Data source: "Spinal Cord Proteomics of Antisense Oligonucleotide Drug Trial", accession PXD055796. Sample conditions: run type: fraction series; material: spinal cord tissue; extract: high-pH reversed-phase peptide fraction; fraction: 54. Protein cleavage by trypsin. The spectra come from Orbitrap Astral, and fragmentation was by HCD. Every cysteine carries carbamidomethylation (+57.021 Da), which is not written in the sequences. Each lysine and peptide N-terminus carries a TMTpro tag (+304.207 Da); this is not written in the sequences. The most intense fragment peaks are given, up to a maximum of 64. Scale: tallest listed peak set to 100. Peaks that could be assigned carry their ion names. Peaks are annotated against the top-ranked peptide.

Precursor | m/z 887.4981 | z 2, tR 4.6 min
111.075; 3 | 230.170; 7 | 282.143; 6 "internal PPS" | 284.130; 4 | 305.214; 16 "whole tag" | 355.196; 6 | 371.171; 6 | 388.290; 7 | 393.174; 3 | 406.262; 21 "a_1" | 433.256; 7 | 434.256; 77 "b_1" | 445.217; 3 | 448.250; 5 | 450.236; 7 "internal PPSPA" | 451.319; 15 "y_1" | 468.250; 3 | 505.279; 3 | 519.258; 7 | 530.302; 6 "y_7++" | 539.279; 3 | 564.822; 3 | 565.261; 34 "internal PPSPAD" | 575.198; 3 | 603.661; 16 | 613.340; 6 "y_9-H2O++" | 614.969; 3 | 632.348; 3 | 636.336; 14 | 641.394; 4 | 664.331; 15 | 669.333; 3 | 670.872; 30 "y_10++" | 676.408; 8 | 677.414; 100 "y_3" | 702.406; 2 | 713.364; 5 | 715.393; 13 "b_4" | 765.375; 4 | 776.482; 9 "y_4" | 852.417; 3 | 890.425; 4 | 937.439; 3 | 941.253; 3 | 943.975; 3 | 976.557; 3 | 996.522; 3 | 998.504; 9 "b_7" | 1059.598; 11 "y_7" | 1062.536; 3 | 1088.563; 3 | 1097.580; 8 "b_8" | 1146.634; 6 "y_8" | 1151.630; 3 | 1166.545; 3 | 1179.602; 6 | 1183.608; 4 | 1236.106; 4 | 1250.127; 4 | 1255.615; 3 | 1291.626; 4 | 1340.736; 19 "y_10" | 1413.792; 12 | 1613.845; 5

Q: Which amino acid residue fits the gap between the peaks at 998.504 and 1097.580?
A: Measured gap 99.076 versus residue mass 99.068: a match to valine (V).

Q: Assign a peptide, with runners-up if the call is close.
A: EPPSPADVPEK (99%)

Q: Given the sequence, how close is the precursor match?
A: Expected m/z 887.4976; deviation +0.6 ppm.

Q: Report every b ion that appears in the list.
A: b1, b4, b7 and b8.

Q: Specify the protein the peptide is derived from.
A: Phosphofurin acidic cluster sorting protein 2 (PACS2, Q86VP3), residues 346 to 356.

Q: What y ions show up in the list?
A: y1, y3, y4, y7, y8 and y10.